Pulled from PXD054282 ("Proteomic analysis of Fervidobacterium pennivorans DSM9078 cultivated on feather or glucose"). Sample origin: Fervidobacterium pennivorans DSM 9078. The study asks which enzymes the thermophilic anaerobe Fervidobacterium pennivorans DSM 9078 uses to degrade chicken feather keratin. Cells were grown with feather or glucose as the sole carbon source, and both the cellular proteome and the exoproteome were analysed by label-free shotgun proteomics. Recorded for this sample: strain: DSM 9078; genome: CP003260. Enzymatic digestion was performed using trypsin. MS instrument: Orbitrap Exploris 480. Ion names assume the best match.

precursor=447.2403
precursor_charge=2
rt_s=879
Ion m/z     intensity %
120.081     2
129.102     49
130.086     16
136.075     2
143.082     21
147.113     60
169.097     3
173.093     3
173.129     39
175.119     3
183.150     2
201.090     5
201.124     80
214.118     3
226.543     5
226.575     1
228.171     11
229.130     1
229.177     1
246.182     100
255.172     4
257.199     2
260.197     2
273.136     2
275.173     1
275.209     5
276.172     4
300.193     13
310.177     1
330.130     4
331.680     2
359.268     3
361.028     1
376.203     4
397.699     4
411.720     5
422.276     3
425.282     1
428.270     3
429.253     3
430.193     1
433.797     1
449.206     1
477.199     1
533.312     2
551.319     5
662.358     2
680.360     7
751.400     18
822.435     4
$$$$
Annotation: y1 147.113, y2 275.209, y3 422.276, y4 551.319, y5 680.360, y6 751.400, y6(2+) 376.203, y7 822.435, y7(2+) 411.720, b2 143.082, b3 214.118, y1-18 129.102, y1-17 130.086, y2-18 257.199, y4-18 533.312, y5-18 662.358, y5-18(2+) 331.680, internal-AEE 330.130, internal-AEEF 477.199, F immonium 120.081
Peptide call: AAAEEFKK
How sure: very high
Molecular formula: C40H64N10O13; Explained intensity: 42%; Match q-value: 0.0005; From protein: Yip1 domain-containing protein (Ferpe_0444, H9UAP1)